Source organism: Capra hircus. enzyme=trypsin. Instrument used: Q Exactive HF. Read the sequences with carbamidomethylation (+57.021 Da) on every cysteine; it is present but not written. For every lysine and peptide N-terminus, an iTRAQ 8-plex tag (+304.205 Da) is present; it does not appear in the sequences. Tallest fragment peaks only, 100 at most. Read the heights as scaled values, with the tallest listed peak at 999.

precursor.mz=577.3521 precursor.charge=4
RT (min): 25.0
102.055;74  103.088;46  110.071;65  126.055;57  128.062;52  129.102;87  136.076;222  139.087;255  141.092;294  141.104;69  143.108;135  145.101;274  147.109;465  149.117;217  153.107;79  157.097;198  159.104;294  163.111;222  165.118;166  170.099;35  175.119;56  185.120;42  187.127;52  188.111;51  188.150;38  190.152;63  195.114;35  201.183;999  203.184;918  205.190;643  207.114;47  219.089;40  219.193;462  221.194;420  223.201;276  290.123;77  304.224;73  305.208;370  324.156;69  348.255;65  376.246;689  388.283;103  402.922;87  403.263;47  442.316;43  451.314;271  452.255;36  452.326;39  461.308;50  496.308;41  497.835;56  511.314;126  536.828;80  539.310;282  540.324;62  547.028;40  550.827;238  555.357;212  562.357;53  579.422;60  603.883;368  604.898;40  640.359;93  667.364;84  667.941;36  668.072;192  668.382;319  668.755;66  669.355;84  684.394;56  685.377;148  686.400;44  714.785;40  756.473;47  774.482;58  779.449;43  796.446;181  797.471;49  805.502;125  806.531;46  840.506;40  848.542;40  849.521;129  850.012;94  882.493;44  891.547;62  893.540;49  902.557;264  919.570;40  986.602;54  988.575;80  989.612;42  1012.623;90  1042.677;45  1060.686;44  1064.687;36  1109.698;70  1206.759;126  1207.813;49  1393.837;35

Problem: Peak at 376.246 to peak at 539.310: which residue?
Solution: That is a gap of 163.064, so it matches tyrosine (Y) (residue mass 163.063).

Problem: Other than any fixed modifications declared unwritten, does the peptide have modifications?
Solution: No, nothing to report.

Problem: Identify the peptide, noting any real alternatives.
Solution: AYEKPPEKK
Certainty: very likely, 90%

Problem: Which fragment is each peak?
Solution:
mz,ion
376.246,b1
305.208,tag ion
603.883,y5^2
539.310,b2
451.314,y1
550.827,b4^2
136.076,imm. Y
555.357,y4^2
511.314,a2
1206.759,y5
640.359,a3
402.922,y5^3
102.055,imm. E
1109.698,y4
324.156,int(PPE)
348.255,a1
442.316,y2^2
547.028,y6^3

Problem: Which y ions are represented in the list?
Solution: y1, y2, y4, y5 and y6.

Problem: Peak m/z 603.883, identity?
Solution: mz=603.883; ion=y5^2; description=the last 5 residues (PPEKK), charge 2+

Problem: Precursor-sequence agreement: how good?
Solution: Error -12.5 ppm vs. calculated m/z 577.3593.